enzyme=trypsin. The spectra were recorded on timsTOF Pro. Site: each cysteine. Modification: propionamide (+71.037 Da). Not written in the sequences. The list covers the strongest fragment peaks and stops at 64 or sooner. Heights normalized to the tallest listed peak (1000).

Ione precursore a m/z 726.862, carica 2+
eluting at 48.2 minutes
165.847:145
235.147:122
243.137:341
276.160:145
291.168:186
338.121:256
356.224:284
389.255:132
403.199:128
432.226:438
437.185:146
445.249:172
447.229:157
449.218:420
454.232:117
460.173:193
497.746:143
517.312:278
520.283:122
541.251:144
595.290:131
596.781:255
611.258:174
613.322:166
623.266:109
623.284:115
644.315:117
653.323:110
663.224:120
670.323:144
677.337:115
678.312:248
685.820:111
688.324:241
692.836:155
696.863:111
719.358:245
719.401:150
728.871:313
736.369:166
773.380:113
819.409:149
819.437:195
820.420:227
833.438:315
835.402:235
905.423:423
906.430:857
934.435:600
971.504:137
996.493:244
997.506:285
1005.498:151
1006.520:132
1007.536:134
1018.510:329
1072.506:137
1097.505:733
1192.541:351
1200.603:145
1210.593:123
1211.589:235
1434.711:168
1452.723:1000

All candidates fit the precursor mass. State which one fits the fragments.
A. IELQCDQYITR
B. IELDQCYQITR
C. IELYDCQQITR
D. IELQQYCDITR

Answer: C
Matching b and y ions: 6 for A, 7 for B, 9 for C and 7 for D.

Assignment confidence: 99%
Ions assigned: b2 = 243.137; b3 = 356.224; y3 = 389.255; y4 = 517.312; y9-H2O++ = 596.781; y10++ = 670.323; y6 = 819.409; y7 = 934.435; y8 = 1097.505; y9 = 1210.593; parent = 1452.723